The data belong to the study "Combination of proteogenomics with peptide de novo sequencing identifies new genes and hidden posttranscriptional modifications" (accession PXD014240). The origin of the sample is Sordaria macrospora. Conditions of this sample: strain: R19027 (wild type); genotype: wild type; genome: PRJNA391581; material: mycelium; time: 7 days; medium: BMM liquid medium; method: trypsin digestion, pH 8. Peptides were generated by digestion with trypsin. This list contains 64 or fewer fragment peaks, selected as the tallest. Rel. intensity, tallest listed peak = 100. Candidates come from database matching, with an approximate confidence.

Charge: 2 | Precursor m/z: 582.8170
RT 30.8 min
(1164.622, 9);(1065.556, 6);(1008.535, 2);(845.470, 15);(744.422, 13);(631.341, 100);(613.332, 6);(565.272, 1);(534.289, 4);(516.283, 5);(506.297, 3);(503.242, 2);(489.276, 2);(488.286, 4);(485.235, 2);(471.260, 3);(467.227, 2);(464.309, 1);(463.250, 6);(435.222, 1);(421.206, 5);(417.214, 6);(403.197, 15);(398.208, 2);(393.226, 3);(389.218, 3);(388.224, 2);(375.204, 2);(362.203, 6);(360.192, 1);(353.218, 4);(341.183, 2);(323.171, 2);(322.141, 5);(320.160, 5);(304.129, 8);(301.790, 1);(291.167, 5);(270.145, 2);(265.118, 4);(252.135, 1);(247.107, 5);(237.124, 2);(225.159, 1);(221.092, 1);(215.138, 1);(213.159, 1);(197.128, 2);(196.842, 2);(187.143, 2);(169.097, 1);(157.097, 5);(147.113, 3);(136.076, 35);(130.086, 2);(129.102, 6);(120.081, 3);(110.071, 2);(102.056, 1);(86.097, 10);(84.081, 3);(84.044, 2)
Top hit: VGYTIPATAGSK (confidence 0.99)
Modified residues: none; Elemental formula: C52H85N13O17; Calculated mass: 1163.6186 Da; Precursor mass error: +0.7 ppm; Matched intensity: 85%; Backbone bonds with an ion: 10 of 11; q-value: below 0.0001; Observed mass: 1163.619 Da; Order taken from the database: G10-S11
Fragment annotation:
  84.081 K-NH3 immonium
  86.097 L/I immonium
  129.102 a2
  130.086 y1-NH3
  136.076 Y immonium
  147.113 y1
  157.097 b2
  169.097 int. PA
  187.143 int. TI-CO
  197.128 int. TI-H2O
  215.138 int. TI
  221.092 int. GY
  237.124 int. YT-CO
  247.107 int. YT-H2O
  252.135 int. PAT-H2O
  265.118 int. YT
  270.145 int. PAT
  291.167 y3
  304.129 int. GYT-H2O
  320.160 b3
  322.141 int. GYT
  341.183 int. PATA
  362.203 y4
  403.197 b4-H2O
  421.206 b4
  435.222 int. GYTI
  463.250 y5
  485.235 int. PATAGS
  506.297 a5
  516.283 b5-H2O
  534.289 b5
  613.332 b6-H2O
  631.341 b6
  744.422 y8
  845.470 y9
  1008.535 y10
  1065.556 y11
  1164.622 parent